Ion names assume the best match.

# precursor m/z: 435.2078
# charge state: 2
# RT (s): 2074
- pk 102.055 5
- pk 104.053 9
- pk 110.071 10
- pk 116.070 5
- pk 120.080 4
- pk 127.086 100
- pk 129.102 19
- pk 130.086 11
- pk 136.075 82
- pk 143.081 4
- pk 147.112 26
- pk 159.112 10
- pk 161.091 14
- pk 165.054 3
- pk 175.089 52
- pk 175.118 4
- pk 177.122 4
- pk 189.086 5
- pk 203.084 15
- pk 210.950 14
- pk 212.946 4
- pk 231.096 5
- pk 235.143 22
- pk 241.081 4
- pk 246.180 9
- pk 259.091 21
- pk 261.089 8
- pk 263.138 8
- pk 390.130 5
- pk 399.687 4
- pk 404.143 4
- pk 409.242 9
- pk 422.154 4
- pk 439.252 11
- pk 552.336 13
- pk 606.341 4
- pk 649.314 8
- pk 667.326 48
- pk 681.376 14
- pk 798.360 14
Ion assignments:
y1: 147.11
y2: 246.18
y3: 409.24
y5: 667.33
y6: 798.36
y6^2+: 399.69
b2: 203.08
y1-H2O: 129.10
y1-NH3: 130.09
y5-H2O: 649.31
a2: 175.09
int EE-CO: 231.10
int YV-CO: 235.14
int EE-H2O: 241.08
int EE: 259.09
int ME: 261.09
int YV: 263.14
int MEE: 390.13
int EEY-H2O: 404.14
int EEY: 422.15
imm E: 102.06
imm M: 104.05
imm Y: 136.08
Ranked matches: {"AMEEYVK": "99%"}
Calculated monoisotopic mass: 868.4001 Da
Precursor mass error: +1.1 ppm
Matched intensity: 64%
Bonds covered: 5 of 6
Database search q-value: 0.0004
Source protein: Bm6484 (Bm6484, A0A0I9N5J6)
Position in protein: 145-151
Residues the ladder does not order: none

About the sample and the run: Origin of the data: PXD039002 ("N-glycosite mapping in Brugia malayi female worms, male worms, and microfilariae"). This one is from Brugia malayi. The sample: material: whole worms; time: adult female; treatment: PNGase F deglycosylation in 18O water; extract: total tryptic peptides (no enrichment). Enzyme: trypsin. Acquired on Q Exactive with HCD.